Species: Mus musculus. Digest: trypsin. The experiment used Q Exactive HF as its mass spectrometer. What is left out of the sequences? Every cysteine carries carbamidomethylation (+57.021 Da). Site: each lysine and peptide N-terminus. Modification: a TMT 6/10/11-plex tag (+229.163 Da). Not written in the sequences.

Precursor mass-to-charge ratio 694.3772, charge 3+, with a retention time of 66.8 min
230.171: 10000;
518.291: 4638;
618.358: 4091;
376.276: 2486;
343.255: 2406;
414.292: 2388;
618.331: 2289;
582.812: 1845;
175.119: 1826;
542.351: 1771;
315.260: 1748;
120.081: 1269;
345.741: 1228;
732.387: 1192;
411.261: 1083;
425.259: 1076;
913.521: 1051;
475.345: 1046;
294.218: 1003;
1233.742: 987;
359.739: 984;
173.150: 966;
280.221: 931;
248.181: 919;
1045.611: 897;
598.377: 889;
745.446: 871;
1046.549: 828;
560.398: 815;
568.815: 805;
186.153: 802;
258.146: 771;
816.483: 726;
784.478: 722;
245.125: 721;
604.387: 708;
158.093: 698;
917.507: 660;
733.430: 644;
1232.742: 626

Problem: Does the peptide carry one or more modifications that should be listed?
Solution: Negative.

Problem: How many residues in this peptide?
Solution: 15 residues long.

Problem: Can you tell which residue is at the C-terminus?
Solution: Arginine, i.e. R.

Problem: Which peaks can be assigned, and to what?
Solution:
y1-NH3	158.09
y1	175.12
cleaved tag	230.17
y2-NH3	245.13
internal SGL	258.15
b1++	294.22
b2++	359.74
b3++	425.26
b5++	518.29
b6++	582.81
b7++	618.33
y6	618.36
b9++	732.39
y9	917.51
y10	1046.55

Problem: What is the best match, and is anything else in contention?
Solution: KMMADEALDSGLVSR
Match confidence: very high, 99%
Alternative assignments: n/a
Further peaks fit a co-eluting peptide: IAQLEEVK (2+), giving y1 376.28, b2 414.29, y2 475.35, b3 542.35, y3 604.39, y4 733.43, b5 784.48, b6 913.52, y7 1045.61